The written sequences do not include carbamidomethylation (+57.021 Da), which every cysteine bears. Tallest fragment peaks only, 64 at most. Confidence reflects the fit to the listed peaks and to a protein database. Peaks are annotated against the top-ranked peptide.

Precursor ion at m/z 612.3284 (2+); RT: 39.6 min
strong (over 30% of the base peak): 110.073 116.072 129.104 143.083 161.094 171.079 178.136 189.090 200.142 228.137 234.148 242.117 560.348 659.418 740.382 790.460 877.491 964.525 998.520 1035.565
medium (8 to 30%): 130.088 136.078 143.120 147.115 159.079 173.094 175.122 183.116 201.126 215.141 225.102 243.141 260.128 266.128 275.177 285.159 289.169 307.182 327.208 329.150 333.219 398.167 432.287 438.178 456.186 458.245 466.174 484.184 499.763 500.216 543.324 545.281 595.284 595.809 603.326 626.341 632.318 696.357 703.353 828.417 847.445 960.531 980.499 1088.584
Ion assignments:
ion	m/z
b2-H2O	171.079
b3-H2O	242.117
y9	964.525
b2	189.090
y10	1035.565
int. VQ-CO	200.142
a2	161.094
y8	877.491
y6	659.418
y2	234.148
y1-H2O	129.104
int. VQ	228.137
y7	790.460
y5	560.348
y1	147.115
y3	333.219
y4	432.287
int. AS	159.079
y1-NH3	130.088
b3	260.128
int. TA	173.094
int. VQV	327.208
b4-H2O	329.150
precursor-H2O²⁺	603.326
y5-NH3	543.324
Possible identities:
#1 STASSMVQVVSK (prob. 0.99)
Formula: C50H90N14O19S
Calculated mass: 1222.6227 Da
Precursor error: +15.9 ppm
Intensity explained: 56%
Precursor neutral mass: 1222.642 Da
Order not fixed by the main ion series: S1-T2

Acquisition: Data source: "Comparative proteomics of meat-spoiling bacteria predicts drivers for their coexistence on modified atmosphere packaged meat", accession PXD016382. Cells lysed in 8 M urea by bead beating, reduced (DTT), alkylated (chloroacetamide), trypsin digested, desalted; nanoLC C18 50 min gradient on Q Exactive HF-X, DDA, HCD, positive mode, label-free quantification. Sample conditions: material: bacterial cells; medium: meat simulation medium; time: exponential growth phase. Digestion of the proteins employed trypsin. MS2 spectra: HCD, acquired on Q Exactive HF-X.